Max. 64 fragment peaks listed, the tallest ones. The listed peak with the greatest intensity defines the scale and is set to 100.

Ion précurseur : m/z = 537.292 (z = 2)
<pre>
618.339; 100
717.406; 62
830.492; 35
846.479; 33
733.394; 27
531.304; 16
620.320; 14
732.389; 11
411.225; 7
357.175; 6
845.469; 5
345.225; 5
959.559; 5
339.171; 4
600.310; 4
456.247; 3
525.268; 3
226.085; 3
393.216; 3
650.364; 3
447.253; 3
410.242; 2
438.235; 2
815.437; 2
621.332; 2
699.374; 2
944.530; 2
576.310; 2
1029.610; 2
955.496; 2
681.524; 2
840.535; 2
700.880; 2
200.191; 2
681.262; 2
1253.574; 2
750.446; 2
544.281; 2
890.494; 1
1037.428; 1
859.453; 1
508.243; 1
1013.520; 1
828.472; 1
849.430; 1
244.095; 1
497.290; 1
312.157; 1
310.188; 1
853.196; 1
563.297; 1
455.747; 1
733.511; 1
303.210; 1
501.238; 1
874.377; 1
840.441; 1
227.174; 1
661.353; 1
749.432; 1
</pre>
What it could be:
1. ENLVSWGIR: 99%
PTMs: none; Share of listed intensity explained: 60%; Bond coverage: 6 of 8; Precursor neutral mass: 1072.569 Da
Fragment matches:
<pre>
618.339; 100 y5
717.406; 62 y6
830.492; 35 y7
846.479; 33 none
733.394; 27 none
531.304; 16 y4
620.320; 14 none
732.389; 11 none
411.225; 7 none
357.175; 6 b3
845.469; 5 none
345.225; 5 y3
959.559; 5 none
339.171; 4 b3-H2O
600.310; 4 none
456.247; 3 b4
525.268; 3 b5-H2O
226.085; 3 b2-H2O
393.216; 3 none
650.364; 3 none
447.253; 3 none
410.242; 2 none
438.235; 2 b4-H2O
815.437; 2 none
621.332; 2 none
699.374; 2 none
944.530; 2 y8
576.310; 2 none
1029.610; 2 none
955.496; 2 none
681.524; 2 none
840.535; 2 none
700.880; 2 none
200.191; 2 none
681.262; 2 none
1253.574; 2 none
750.446; 2 none
544.281; 2 none
890.494; 1 none
1037.428; 1 none
859.453; 1 none
508.243; 1 none
1013.520; 1 none
828.472; 1 none
849.430; 1 none
244.095; 1 b2
497.290; 1 none
312.157; 1 none
310.188; 1 none
853.196; 1 none
563.297; 1 none
455.747; 1 none
733.511; 1 none
303.210; 1 none
501.238; 1 none
874.377; 1 none
840.441; 1 none
227.174; 1 none
661.353; 1 none
749.432; 1 none
</pre>

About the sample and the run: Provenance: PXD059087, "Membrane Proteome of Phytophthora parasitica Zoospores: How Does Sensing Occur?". Organism: Phytophthora nicotianae. Sample details: material: zoospore flagella membrane fraction; time: zoospore stage; medium: V8 liquid medium, then 2% water agar for 7 days, zoospores released in water; extract: membrane-enriched (Mem-PER), SDS-PAGE gel band in-gel tryptic digest. Proteolysis was carried out with trypsin. Instrument | timsTOF Pro.